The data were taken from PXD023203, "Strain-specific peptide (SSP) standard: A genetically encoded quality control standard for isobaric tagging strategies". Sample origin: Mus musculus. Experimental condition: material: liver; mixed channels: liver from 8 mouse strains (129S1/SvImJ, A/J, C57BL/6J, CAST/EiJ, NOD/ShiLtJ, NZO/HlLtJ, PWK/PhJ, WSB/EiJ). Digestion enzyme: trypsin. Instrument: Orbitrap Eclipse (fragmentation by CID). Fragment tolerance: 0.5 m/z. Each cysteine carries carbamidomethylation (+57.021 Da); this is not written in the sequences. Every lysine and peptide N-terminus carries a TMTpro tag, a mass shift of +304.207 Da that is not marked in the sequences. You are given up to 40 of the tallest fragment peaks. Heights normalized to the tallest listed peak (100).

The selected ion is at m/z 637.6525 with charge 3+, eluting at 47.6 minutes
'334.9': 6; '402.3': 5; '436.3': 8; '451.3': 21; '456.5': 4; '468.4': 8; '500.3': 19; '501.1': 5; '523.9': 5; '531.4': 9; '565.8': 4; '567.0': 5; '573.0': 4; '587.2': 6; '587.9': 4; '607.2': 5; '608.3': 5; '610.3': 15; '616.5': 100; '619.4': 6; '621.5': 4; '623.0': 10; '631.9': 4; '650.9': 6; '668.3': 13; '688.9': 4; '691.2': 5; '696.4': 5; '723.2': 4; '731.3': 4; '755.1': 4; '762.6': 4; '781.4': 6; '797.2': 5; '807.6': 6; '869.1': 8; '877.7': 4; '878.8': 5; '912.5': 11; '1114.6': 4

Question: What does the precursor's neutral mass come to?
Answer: The m/z less the proton mass (1.00728), all multiplied by 3, is 1909.936 Da.

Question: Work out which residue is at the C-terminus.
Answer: Arginine, i.e. R.

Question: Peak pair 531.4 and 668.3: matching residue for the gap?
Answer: gap=136.9; residue=histidine (H); residue mass=137.1

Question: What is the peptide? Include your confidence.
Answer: MPYTDAM(+15.99)IHEVQR
Probability: 0.99

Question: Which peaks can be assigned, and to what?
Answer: 500.3 y(8) 2+, 668.3 y(5), 912.5 b(5), 531.4 y(4), 869.1 b(12) 2+, 436.3 b(1), 781.4 y(6), 334.9 y(5) 2+, 696.4 b(3), 402.3 y(3), 565.8 b(7) 2+, 1114.6 y(9)

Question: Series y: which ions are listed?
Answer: y3, y4, y5, y6, y8 and y9.

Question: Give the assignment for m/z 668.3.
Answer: Assignment for m/z 668.3: y(5), i.e. the last 5 residues (HEVQR), charge 1+.

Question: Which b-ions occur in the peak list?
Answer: b1, b3, b5, b7 and b12.